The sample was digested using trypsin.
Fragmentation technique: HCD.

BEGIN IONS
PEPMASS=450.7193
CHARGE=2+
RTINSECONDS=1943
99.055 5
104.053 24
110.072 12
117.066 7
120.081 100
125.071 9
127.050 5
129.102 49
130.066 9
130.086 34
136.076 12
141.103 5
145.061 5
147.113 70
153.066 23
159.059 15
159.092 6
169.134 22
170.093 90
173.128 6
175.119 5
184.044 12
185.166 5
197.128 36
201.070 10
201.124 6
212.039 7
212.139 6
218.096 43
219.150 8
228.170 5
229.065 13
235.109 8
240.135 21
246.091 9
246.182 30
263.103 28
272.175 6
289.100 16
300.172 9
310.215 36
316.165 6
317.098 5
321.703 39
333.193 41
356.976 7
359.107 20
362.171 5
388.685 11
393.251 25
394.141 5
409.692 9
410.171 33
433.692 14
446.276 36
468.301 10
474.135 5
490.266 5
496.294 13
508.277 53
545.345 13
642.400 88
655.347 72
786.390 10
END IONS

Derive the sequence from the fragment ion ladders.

Neutral precursor mass: 899.424 Da, from m/z 450.7193 at charge 2+.

y series, reading in from the C-terminus, initial value water plus a proton (19.018):
y1 147.113: +128.095 = K
y2 246.182: +99.069 = V
y3 393.251: +147.069 = F
y4 508.277: +115.026 = D
y5 655.347: +147.070 = F
y6 786.390: +131.043 = M
MH+ minus the last y ion: 114.04 = N

With a calculated mass of 899.421 Da, NMFDFVK is the matched peptide.

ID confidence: 99%
What each peak is: 104.053: imm M, 120.081: imm F, 129.102: y1-H2O, 130.086: y1-NH3, 147.113: y1, 218.096: a2, 228.170: y2-H2O, 229.065: b2-NH3, 246.091: b2, 246.182: y2, 362.171: internal DFV, 393.251: y3, 394.141: internal MFD, 410.171: internal FDF, 490.266: y4-H2O, 508.277: y4, 655.347: y5, 786.390: y6